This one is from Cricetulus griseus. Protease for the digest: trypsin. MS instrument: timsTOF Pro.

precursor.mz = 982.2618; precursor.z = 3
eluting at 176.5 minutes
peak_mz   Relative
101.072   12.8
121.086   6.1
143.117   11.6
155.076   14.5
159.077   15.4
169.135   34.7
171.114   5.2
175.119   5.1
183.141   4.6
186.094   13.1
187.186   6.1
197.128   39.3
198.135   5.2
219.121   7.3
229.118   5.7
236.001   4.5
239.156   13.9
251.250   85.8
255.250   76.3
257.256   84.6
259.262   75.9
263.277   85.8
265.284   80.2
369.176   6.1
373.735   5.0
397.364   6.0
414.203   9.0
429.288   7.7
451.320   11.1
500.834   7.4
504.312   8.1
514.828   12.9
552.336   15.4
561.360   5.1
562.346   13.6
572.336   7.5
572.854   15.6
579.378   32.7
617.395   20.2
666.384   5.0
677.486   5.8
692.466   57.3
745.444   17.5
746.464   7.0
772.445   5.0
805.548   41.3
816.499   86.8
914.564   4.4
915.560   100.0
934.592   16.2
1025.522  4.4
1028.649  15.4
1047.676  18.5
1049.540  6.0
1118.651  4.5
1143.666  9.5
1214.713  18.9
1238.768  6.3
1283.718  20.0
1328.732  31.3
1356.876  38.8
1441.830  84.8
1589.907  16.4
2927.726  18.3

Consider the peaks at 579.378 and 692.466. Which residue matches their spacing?
Gap: 113.088 | Match: leucine or isoleucine (L/I) | Residue mass: 113.084

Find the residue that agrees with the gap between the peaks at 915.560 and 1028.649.
The spacing comes out at 113.089. That corresponds to leucine or isoleucine (L/I), residue mass 113.084.

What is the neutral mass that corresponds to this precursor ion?
M = (m/z − 1.00728) × 3 = 2943.764 Da.

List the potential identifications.
1) [TMTpro]-AQIQAVIDANIFPVLIEILQK[TMTpro] | very strong

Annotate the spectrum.
| m/z | ion |
|---|---|
| 451.320 | y1 |
| 579.378 | y2 |
| 692.466 | y3 |
| 805.548 | y4 |
| 934.592 | y5 |
| 1047.676 | y6 |
| 1356.876 | y9 |
| 504.312 | b2 |
| 617.395 | b3 |
| 745.444 | b4 |
| 816.499 | b5 |
| 915.560 | b6 |
| 1028.649 | b7 |
| 1143.666 | b8 |
| 1214.713 | b9 |
| 1328.732 | b10 |
| 1441.830 | b11 |
| 562.346 | y2-NH3 |
| 143.117 | internal AV-CO |
| 169.135 | internal PV-CO |
| 171.114 | internal AV |
| 197.128 | internal PV |
| 229.118 | internal ID |
| 552.336 | internal PVLIE |
| 101.072 | imm Q |

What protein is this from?
Importin subunit alpha-7 isoform X1 (Kpna6, A0A9J7JFG3), residues 441 to 461.

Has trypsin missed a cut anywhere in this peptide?
Zero.